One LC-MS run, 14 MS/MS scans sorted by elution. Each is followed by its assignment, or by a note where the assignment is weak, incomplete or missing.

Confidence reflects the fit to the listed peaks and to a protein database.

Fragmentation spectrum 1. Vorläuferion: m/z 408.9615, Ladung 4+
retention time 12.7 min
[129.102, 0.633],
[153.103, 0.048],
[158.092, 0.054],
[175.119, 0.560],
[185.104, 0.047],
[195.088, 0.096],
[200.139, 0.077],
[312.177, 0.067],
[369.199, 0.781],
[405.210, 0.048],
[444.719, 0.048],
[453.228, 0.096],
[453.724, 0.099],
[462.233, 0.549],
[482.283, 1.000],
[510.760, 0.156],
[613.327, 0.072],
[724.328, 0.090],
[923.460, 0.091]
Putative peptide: AKELHETNPMLGHR (98%)
Chemical formula: C69H113N23O21S
Bond coverage: 8 of 13
Measured neutral mass: 1631.817 Da
Fragment ions:
[129.102, 0.633] "n/a",
[153.103, 0.048] "n/a",
[158.092, 0.054] "y1-NH3+",
[175.119, 0.560] "y1+",
[185.104, 0.047] "y3++",
[195.088, 0.096] "int(GH)",
[200.139, 0.077] "b2+",
[312.177, 0.067] "y2+",
[369.199, 0.781] "y3+",
[405.210, 0.048] "b7++",
[444.719, 0.048] "n/a",
[453.228, 0.096] "b8-H2O++",
[453.724, 0.099] "b8-NH3++",
[462.233, 0.549] "b8++",
[482.283, 1.000] "y4+",
[510.760, 0.156] "b9++",
[613.327, 0.072] "y5+",
[724.328, 0.090] "n/a",
[923.460, 0.091] "b8+"

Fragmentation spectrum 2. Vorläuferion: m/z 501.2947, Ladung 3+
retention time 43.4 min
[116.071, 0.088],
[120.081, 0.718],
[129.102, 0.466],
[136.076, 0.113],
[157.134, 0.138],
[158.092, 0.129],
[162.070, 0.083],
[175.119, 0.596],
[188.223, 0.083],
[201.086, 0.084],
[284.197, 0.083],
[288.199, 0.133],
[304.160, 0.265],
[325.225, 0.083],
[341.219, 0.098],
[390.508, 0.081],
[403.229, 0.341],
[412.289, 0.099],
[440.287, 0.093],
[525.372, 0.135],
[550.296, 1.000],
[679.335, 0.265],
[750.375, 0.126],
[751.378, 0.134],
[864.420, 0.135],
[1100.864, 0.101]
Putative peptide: LKAIVLNAEFVER (98%)
Chemical formula: C69H116N18O19
Bond coverage: 8 of 12
Measured neutral mass: 1500.862 Da
Fragment ions:
[116.071, 0.088] "n/a",
[120.081, 0.718] "Imm-F",
[129.102, 0.466] "n/a",
[136.076, 0.113] "n/a",
[157.134, 0.138] "n/a",
[158.092, 0.129] "y1-NH3+",
[162.070, 0.083] "n/a",
[175.119, 0.596] "y1+",
[188.223, 0.083] "n/a",
[201.086, 0.084] "int(AE)",
[284.197, 0.083] "int(AIV)",
[288.199, 0.133] "n/a",
[304.160, 0.265] "y2+",
[325.225, 0.083] "n/a",
[341.219, 0.098] "n/a",
[390.508, 0.081] "n/a",
[403.229, 0.341] "y3+",
[412.289, 0.099] "int(KAIV)",
[440.287, 0.093] "int(IVLN)",
[525.372, 0.135] "b5+",
[550.296, 1.000] "y4+",
[679.335, 0.265] "y5+",
[750.375, 0.126] "y6+",
[751.378, 0.134] "n/a",
[864.420, 0.135] "y7+",
[1100.864, 0.101] "n/a"

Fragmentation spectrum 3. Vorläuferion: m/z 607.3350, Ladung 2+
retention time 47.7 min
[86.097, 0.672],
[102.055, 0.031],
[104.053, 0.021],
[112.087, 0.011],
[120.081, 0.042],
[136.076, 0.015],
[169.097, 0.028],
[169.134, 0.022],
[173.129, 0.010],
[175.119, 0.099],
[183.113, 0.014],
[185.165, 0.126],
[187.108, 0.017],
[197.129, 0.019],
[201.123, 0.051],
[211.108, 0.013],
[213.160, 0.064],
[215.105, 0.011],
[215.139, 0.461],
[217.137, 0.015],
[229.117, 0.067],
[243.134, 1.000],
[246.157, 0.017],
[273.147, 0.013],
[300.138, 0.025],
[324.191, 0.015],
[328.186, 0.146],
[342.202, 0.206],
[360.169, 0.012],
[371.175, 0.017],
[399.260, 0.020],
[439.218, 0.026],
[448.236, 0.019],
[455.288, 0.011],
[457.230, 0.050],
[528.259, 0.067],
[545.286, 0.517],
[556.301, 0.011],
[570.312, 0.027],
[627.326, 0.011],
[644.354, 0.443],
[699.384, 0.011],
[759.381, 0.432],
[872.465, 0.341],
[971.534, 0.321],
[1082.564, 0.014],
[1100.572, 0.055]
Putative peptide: IEVLDVPAMAR (99%)
Chemical formula: C53H92N14O16S
Bond coverage: 9 of 10
Measured neutral mass: 1212.655 Da
Fragment ions:
[86.097, 0.672] "Imm-L/I",
[102.055, 0.031] "Imm-E",
[104.053, 0.021] "Imm-M",
[112.087, 0.011] "Imm-R-NH3",
[120.081, 0.042] "n/a",
[136.076, 0.015] "n/a",
[169.097, 0.028] "int(PA)",
[169.134, 0.022] "int(VP-CO)",
[173.129, 0.010] "n/a",
[175.119, 0.099] "y1+",
[183.113, 0.014] "n/a",
[185.165, 0.126] "int(VL-CO)",
[187.108, 0.017] "n/a",
[197.129, 0.019] "int(VP)",
[201.123, 0.051] "int(EV-CO)",
[211.108, 0.013] "int(EV-H2O)",
[213.160, 0.064] "int(VL)",
[215.105, 0.011] "n/a",
[215.139, 0.461] "a2+",
[217.137, 0.015] "n/a",
[229.117, 0.067] "int(EV)",
[243.134, 1.000] "b2+",
[246.157, 0.017] "y2+",
[273.147, 0.013] "y5++",
[300.138, 0.025] "int(PAM)",
[324.191, 0.015] "b3-H2O+",
[328.186, 0.146] "int(VLD)",
[342.202, 0.206] "b3+",
[360.169, 0.012] "y3-NH3+",
[371.175, 0.017] "int(PAMA)",
[399.260, 0.020] "n/a",
[439.218, 0.026] "n/a",
[448.236, 0.019] "y4+",
[455.288, 0.011] "b4+",
[457.230, 0.050] "int(EVLD)",
[528.259, 0.067] "y5-NH3+",
[545.286, 0.517] "y5+",
[556.301, 0.011] "n/a",
[570.312, 0.027] "b5+",
[627.326, 0.011] "y6-NH3+",
[644.354, 0.443] "y6+",
[699.384, 0.011] "n/a",
[759.381, 0.432] "y7+",
[872.465, 0.341] "y8+",
[971.534, 0.321] "y9+",
[1082.564, 0.014] "y10-H2O+",
[1100.572, 0.055] "y10+"

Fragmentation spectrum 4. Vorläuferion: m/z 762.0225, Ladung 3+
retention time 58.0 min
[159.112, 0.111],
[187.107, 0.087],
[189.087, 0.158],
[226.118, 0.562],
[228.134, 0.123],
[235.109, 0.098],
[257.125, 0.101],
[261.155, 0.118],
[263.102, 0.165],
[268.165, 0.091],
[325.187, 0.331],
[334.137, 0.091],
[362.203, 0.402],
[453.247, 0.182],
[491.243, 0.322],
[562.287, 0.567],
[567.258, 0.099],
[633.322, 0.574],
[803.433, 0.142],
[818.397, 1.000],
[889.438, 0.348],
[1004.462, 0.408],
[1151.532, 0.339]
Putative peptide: DTPQVQFSMVFDAGQAAETGGK (90%)
Chemical formula: C98H150N26O35S
Bond coverage: 9 of 21
Measured neutral mass: 2283.046 Da
Fragment ions:
[159.112, 0.111] "n/a",
[187.107, 0.087] "y2-NH3+",
[189.087, 0.158] "a2+",
[226.118, 0.562] "int(PQ)",
[228.134, 0.123] "int(QV)",
[235.109, 0.098] "int(FS)",
[257.125, 0.101] "int(AGQ)",
[261.155, 0.118] "y3+",
[263.102, 0.165] "int(FD)",
[268.165, 0.091] "n/a",
[325.187, 0.331] "int(PQV)",
[334.137, 0.091] "int(FDA)",
[362.203, 0.402] "y4+",
[453.247, 0.182] "int(PQVQ)",
[491.243, 0.322] "y5+",
[562.287, 0.567] "y6+",
[567.258, 0.099] "y12-H2O++",
[633.322, 0.574] "y7+",
[803.433, 0.142] "n/a",
[818.397, 1.000] "y9+",
[889.438, 0.348] "y10+",
[1004.462, 0.408] "y11+",
[1151.532, 0.339] "y12+"

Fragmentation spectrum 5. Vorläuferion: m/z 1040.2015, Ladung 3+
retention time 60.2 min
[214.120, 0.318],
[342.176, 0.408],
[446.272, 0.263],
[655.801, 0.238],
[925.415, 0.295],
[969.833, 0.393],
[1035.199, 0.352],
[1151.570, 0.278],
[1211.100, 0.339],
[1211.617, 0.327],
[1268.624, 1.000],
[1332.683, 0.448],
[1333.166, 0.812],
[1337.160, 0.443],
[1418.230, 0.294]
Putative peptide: NVAGIKDASSSEFGPTERPVVGIMTEWIK (60%)
Measured neutral mass: 3117.583 Da
Fragment ions:
[214.120, 0.318] "b2+",
[342.176, 0.408] "b4+",
[446.272, 0.263] "y3+",
[655.801, 0.238] "n/a",
[925.415, 0.295] "n/a",
[969.833, 0.393] "n/a",
[1035.199, 0.352] "n/a",
[1151.570, 0.278] "n/a",
[1211.100, 0.339] "y22++",
[1211.617, 0.327] "n/a",
[1268.624, 1.000] "y23++",
[1332.683, 0.448] "y24++",
[1333.166, 0.812] "n/a",
[1337.160, 0.443] "b26++",
[1418.230, 0.294] "n/a"

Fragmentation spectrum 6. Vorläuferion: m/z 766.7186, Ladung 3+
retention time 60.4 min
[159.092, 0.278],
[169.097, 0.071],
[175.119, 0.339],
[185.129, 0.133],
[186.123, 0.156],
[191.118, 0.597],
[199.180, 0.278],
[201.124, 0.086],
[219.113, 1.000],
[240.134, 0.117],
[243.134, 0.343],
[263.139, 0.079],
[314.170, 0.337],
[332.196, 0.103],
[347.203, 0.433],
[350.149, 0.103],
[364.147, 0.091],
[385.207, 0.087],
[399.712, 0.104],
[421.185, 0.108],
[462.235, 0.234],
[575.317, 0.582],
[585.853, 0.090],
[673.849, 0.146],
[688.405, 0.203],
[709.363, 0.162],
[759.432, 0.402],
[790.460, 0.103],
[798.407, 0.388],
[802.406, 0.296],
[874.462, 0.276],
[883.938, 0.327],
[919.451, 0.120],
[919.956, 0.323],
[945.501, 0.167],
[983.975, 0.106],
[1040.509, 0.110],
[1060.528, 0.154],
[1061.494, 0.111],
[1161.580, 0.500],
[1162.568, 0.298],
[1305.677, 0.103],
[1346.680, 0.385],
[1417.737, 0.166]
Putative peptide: FALEAYWAGKTDADALLDTAR (99%)
Chemical formula: C104H156N26O33
Bond coverage: 17 of 20
Measured neutral mass: 2297.134 Da
Fragment ions:
[159.092, 0.278] "Imm-W",
[169.097, 0.071] "n/a",
[175.119, 0.339] "y1+",
[185.129, 0.133] "int(AL)",
[186.123, 0.156] "int(GK)",
[191.118, 0.597] "a2+",
[199.180, 0.278] "n/a",
[201.124, 0.086] "n/a",
[219.113, 1.000] "b2+",
[240.134, 0.117] "n/a",
[243.134, 0.343] "int(LE)",
[263.139, 0.079] "n/a",
[314.170, 0.337] "int(ALE)",
[332.196, 0.103] "b3+",
[347.203, 0.433] "y3+",
[350.149, 0.103] "int(YW)",
[364.147, 0.091] "int(EAY)",
[385.207, 0.087] "int(ALEA)",
[399.712, 0.104] "n/a",
[421.185, 0.108] "int(AYW)",
[462.235, 0.234] "y4+",
[575.317, 0.582] "y5+",
[585.853, 0.090] "n/a",
[673.849, 0.146] "y13++",
[688.405, 0.203] "y6+",
[709.363, 0.162] "y14++",
[759.432, 0.402] "y7+",
[790.460, 0.103] "n/a",
[798.407, 0.388] "n/a",
[802.406, 0.296] "y15++",
[874.462, 0.276] "y8+",
[883.938, 0.327] "y16++",
[919.451, 0.120] "y17++",
[919.956, 0.323] "n/a",
[945.501, 0.167] "y9+",
[983.975, 0.106] "y18++",
[1040.509, 0.110] "y19++",
[1060.528, 0.154] "y10+",
[1061.494, 0.111] "n/a",
[1161.580, 0.500] "y11+",
[1162.568, 0.298] "n/a",
[1305.677, 0.103] "n/a",
[1346.680, 0.385] "y13+",
[1417.737, 0.166] "y14+"

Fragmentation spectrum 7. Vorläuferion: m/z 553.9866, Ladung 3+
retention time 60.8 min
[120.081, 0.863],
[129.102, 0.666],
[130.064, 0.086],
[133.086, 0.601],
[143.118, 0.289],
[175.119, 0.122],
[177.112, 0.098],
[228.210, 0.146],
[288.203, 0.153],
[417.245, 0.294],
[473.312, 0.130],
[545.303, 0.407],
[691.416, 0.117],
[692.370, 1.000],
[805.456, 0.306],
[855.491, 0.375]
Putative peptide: GIGLKDSLAIFQEIR (90%)
Chemical formula: C75H126N20O22
Bond coverage: 6 of 14
Measured neutral mass: 1658.938 Da
Fragment ions:
[120.081, 0.863] "Imm-F",
[129.102, 0.666] "n/a",
[130.064, 0.086] "n/a",
[133.086, 0.601] "n/a",
[143.118, 0.289] "a2+",
[175.119, 0.122] "y1+",
[177.112, 0.098] "n/a",
[228.210, 0.146] "n/a",
[288.203, 0.153] "y2+",
[417.245, 0.294] "y3+",
[473.312, 0.130] "n/a",
[545.303, 0.407] "y4+",
[691.416, 0.117] "n/a",
[692.370, 1.000] "y5+",
[805.456, 0.306] "y6+",
[855.491, 0.375] "b9+"

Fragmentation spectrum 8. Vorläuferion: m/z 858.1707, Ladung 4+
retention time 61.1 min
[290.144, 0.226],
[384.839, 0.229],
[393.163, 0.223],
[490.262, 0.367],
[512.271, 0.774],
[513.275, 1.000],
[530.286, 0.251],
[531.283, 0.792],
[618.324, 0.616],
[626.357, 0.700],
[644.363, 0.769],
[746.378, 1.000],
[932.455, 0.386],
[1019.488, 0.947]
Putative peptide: GGLLSLDEAC(+57.02)DRYKLTNDEFLSWQQSIDR (60%)
Measured neutral mass: 3428.654 Da
Fragment ions:
[290.144, 0.226] "y2+",
[384.839, 0.229] "n/a",
[393.163, 0.223] "n/a",
[490.262, 0.367] "y4+",
[512.271, 0.774] "n/a",
[513.275, 1.000] "n/a",
[530.286, 0.251] "n/a",
[531.283, 0.792] "n/a",
[618.324, 0.616] "y5+",
[626.357, 0.700] "n/a",
[644.363, 0.769] "n/a",
[746.378, 1.000] "y6+",
[932.455, 0.386] "y7+",
[1019.488, 0.947] "y8+"

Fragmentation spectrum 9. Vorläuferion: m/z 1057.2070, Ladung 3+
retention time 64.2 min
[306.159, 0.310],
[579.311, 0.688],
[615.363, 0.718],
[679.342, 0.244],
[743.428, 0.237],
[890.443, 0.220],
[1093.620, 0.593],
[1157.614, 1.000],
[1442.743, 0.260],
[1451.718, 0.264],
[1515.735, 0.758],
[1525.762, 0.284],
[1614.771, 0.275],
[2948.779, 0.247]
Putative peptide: IDKALADSGDLTLELVGADDPAVM(+15.99)QPLVMR (90%)
Chemical formula: C136H229N35O47S2
Bond coverage: 8 of 29
Measured neutral mass: 3168.599 Da
Fragment ions:
[306.159, 0.310] "y2+",
[579.311, 0.688] "y10++",
[615.363, 0.718] "y5+",
[679.342, 0.244] "n/a",
[743.428, 0.237] "y6+",
[890.443, 0.220] "y7+",
[1093.620, 0.593] "y10-CH4SO+",
[1157.614, 1.000] "y10+",
[1442.743, 0.260] "b14+",
[1451.718, 0.264] "y14-CH4SO+",
[1515.735, 0.758] "y14+",
[1525.762, 0.284] "n/a",
[1614.771, 0.275] "y15+",
[2948.779, 0.247] "n/a"

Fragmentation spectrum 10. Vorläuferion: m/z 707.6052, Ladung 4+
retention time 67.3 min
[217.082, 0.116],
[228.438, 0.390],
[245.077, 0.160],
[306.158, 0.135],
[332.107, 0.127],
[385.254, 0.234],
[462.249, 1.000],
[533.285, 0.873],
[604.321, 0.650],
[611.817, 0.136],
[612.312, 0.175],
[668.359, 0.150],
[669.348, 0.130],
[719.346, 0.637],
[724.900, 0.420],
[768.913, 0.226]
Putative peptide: KHEYATLEHLLLSLTDDEDAAGVMR (90%)
Chemical formula: C122H195N33O42S
Bond coverage: 8 of 24
Measured neutral mass: 2826.392 Da
Fragment ions:
[217.082, 0.116] "int(TD)",
[228.438, 0.390] "n/a",
[245.077, 0.160] "int(DE)",
[306.158, 0.135] "y2+",
[332.107, 0.127] "int(TDD)",
[385.254, 0.234] "n/a",
[462.249, 1.000] "y4+",
[533.285, 0.873] "y5+",
[604.321, 0.650] "y6+",
[611.817, 0.136] "b10++",
[612.312, 0.175] "n/a",
[668.359, 0.150] "b11++",
[669.348, 0.130] "n/a",
[719.346, 0.637] "y7+",
[724.900, 0.420] "b12++",
[768.913, 0.226] "n/a"

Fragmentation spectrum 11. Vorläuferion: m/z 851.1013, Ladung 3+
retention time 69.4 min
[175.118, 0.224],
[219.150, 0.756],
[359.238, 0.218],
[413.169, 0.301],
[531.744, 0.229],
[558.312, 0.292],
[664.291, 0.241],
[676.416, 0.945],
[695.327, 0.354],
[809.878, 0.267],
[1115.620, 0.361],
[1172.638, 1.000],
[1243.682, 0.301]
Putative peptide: VFPDAESAAGVYTAGPNDIFAVAIR (90%)
Chemical formula: C116H175N29O36
Bond coverage: 6 of 24
Measured neutral mass: 2550.282 Da
Fragment ions:
[175.118, 0.224] "y1+",
[219.150, 0.756] "a2+",
[359.238, 0.218] "y3+",
[413.169, 0.301] "int(PDAE)",
[531.744, 0.229] "n/a",
[558.312, 0.292] "y10++",
[664.291, 0.241] "n/a",
[676.416, 0.945] "y6+",
[695.327, 0.354] "n/a",
[809.878, 0.267] "n/a",
[1115.620, 0.361] "y10+",
[1172.638, 1.000] "y11+",
[1243.682, 0.301] "y12+"

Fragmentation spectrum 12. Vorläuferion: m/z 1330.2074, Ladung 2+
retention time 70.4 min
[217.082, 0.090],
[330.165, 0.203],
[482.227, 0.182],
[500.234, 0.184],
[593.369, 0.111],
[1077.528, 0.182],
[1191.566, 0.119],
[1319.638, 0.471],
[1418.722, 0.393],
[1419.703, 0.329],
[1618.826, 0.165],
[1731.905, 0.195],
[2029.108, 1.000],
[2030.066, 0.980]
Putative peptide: SELSTIPTVLTVVGANPDAYAQAVSR (90%)
Chemical formula: C116H191N31O40
Bond coverage: 9 of 25
Measured neutral mass: 2658.400 Da
Fragment ions:
[217.082, 0.090] "b2+",
[330.165, 0.203] "b3+",
[482.227, 0.182] "n/a",
[500.234, 0.184] "b5-H2O+",
[593.369, 0.111] "n/a",
[1077.528, 0.182] "y10+",
[1191.566, 0.119] "y11+",
[1319.638, 0.471] "y13+",
[1418.722, 0.393] "y14+",
[1419.703, 0.329] "n/a",
[1618.826, 0.165] "y16+",
[1731.905, 0.195] "y17+",
[2029.108, 1.000] "y20+",
[2030.066, 0.980] "n/a"

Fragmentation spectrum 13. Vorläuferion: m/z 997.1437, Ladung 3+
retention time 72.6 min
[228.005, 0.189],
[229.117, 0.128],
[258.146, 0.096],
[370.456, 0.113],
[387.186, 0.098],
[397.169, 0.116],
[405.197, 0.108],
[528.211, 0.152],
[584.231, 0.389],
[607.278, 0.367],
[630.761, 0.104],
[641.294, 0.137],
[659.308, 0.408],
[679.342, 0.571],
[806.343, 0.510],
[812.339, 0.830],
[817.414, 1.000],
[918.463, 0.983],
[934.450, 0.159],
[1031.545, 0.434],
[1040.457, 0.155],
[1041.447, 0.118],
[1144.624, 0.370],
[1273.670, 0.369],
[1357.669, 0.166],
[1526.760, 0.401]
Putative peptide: EGVEMIM(+15.99)PGDNAELDVELITPIAMEEK (90%)
Chemical formula: C127H209N29O47S3
Bond coverage: 9 of 26
Measured neutral mass: 2988.409 Da
Fragment ions:
[228.005, 0.189] "n/a",
[229.117, 0.128] "int(VE)",
[258.146, 0.096] "a3+",
[370.456, 0.113] "n/a",
[387.186, 0.098] "y3-H2O+",
[397.169, 0.116] "b4-H2O+",
[405.197, 0.108] "y3+",
[528.211, 0.152] "b5-H2O+",
[584.231, 0.389] "int(PGDNAE)",
[607.278, 0.367] "y5+",
[630.761, 0.104] "n/a",
[641.294, 0.137] "b6-H2O+",
[659.308, 0.408] "b6+",
[679.342, 0.571] "n/a",
[806.343, 0.510] "b7+",
[812.339, 0.830] "n/a",
[817.414, 1.000] "y7+",
[918.463, 0.983] "y8+",
[934.450, 0.159] "n/a",
[1031.545, 0.434] "y9+",
[1040.457, 0.155] "n/a",
[1041.447, 0.118] "n/a",
[1144.624, 0.370] "y10+",
[1273.670, 0.369] "y11+",
[1357.669, 0.166] "n/a",
[1526.760, 0.401] "n/a"

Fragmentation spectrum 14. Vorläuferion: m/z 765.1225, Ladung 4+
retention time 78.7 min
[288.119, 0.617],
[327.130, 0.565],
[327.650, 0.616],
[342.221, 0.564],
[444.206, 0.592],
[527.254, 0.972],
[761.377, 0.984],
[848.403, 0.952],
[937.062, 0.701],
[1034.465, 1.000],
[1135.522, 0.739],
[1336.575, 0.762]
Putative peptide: ADTGPIGGDLSHEFIVLAETGESAVFC(+57.02)HK (60%)
Measured neutral mass: 3056.461 Da
Fragment ions:
[288.119, 0.617] "b3+",
[327.130, 0.565] "b4-H2O+",
[327.650, 0.616] "n/a",
[342.221, 0.564] "n/a",
[444.206, 0.592] "y3+",
[527.254, 0.972] "n/a",
[761.377, 0.984] "y6+",
[848.403, 0.952] "y7+",
[937.062, 0.701] "n/a",
[1034.465, 1.000] "y9+",
[1135.522, 0.739] "y10+",
[1336.575, 0.762] "n/a"

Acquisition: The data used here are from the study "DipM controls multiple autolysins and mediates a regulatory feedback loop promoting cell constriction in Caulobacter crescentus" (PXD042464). The sample was sourced from Caulobacter vibrioides. Formaldehyde-crosslinked cells grown in M2G with xylose were lysed (French press, Triton X-100), anti-FLAG magnetic bead pull-down, on-bead trypsin digestion, C18 cleanup, LC-MS/MS on Q Exactive Plus. Sample conditions: strain: NA1000 derivative; material: cells; extract: anti-FLAG co-immunoprecipitation after formaldehyde crosslinking. Digestion enzyme: trypsin. The measurements used Q Exactive Plus as the mass spectrometer and HCD for fragmentation.